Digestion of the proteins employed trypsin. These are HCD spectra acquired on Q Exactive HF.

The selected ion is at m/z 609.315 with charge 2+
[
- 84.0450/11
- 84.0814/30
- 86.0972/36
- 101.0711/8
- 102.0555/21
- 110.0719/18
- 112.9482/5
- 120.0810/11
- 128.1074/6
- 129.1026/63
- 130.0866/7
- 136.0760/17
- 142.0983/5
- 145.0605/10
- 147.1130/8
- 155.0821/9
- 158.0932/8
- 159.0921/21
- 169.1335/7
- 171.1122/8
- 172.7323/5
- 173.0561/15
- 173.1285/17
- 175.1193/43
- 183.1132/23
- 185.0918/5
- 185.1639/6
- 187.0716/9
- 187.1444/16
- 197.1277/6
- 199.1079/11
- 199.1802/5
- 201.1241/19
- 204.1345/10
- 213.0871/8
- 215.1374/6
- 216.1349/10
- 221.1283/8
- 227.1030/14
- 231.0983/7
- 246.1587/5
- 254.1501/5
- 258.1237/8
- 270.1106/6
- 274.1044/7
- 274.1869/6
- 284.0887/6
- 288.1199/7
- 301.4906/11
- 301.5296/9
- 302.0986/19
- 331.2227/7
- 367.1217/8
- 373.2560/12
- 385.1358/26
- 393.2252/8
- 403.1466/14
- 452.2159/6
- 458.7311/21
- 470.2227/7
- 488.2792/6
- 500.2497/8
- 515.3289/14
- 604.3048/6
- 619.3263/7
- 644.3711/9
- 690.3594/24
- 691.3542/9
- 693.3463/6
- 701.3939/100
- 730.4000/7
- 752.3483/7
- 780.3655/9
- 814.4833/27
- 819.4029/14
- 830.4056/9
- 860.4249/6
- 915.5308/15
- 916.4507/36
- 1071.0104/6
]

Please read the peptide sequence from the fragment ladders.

The 2+ precursor ion, m/z 609.315, has neutral mass 1216.615 Da.

y ladder from the C-terminus, baseline water + proton = 19.018:
y1 175.1193: +156.1015 = R
y2 274.1869: +99.0676 = V
y3 373.2560: +99.0691 = V
y4 488.2792: +115.0232 = D
y5 619.3263: +131.0471 = M
y6 690.3594: +71.0331 = A
y7 819.4029: +129.0435 = E
y8 916.4507: +97.0478 = P
The whole peptide (MH+) lies 301.17 above the last y ion, matching an unread stretch

Partial sequence: <gap 301.17>PEAMDVVR.

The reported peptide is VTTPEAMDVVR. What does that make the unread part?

- VTT: calculated 301.164, observed 301.17
The whole peptide comes to 1216.612 Da, against 1216.615 measured.

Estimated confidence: 0.99
Fragment assignments: y1 +R 175.12; y2 +V 274.19; y3 +V 373.26; y4 +D 488.28; y5 +M 619.33; y6 +A 690.36; y7 +E 819.40; y8 +P 916.45; y8²⁺ 458.73; b2 +VT 201.12; y1-NH3 158.09; y9-H2O²⁺ 500.25; b2-H2O 183.11; a2 173.13; imm. E-H2O 84.05; imm. E 102.06